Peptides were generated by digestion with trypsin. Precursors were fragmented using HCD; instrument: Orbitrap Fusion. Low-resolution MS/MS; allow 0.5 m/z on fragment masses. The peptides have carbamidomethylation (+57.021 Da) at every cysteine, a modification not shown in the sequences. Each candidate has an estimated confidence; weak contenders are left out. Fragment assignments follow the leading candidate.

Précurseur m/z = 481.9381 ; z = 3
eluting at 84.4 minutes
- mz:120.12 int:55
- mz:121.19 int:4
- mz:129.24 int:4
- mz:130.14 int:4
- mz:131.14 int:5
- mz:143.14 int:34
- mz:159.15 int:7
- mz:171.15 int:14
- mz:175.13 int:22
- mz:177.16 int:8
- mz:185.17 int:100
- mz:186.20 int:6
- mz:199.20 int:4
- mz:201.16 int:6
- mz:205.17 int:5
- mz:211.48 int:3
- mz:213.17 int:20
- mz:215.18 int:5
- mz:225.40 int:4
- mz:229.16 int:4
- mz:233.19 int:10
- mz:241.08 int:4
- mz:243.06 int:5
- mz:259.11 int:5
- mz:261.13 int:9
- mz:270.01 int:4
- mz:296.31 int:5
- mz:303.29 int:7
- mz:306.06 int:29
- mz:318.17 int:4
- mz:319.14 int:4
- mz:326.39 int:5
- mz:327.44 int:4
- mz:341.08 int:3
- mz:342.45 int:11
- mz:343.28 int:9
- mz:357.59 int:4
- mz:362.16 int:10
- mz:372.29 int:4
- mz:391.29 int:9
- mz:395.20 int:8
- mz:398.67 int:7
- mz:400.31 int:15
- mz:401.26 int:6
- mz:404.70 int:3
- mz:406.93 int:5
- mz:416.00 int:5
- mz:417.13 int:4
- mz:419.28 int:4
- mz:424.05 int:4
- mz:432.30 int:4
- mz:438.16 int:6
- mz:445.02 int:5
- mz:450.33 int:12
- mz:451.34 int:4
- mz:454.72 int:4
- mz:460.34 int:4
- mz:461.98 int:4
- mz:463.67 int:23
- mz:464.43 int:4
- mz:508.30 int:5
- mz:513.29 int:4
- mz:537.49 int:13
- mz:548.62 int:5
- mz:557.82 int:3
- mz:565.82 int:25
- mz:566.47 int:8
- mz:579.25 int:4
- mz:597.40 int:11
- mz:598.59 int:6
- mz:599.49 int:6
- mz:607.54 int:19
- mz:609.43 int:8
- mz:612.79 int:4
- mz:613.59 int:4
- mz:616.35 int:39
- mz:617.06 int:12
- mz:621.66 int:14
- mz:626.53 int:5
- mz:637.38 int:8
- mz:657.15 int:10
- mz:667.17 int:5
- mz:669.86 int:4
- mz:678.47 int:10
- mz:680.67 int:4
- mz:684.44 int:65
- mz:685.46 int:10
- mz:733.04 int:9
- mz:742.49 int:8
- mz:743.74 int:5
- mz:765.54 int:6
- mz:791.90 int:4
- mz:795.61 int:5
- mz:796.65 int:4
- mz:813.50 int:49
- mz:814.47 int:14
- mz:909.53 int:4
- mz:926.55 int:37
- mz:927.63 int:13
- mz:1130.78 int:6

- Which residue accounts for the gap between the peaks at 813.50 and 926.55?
  The peaks are 113.05 apart, matching leucine or isoleucine (L/I) with residue mass 113.08.

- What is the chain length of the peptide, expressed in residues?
  The peptide has 12 residues.

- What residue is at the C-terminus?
  It is arginine (R).

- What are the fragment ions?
  185.17 → a2
684.44 → y5
120.12 → imm(F)
813.50 → y6
616.35 → y10^2
926.55 → y7
565.82 → y9^2
463.67 → y7^2
175.13 → y1
213.17 → b2
607.54 → y10-H2O^2
814.47 → y6 M+1
927.63 → y7 M+1
537.49 → y8^2
450.33 → y3
597.40 → y4
685.46 → y5 M+1
742.49 → b7-H2O
303.29 → y2
1130.78 → y9
451.34 → y3 M+1
432.30 → y3-H2O

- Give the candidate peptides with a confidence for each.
  LVTGFLESFFKR
Conf.: firm
Also possible: none

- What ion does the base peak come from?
  The ion a2 accounts for m/z 185.17: the first 2 residues (LV), charge 1+, minus CO.

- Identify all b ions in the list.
  b2.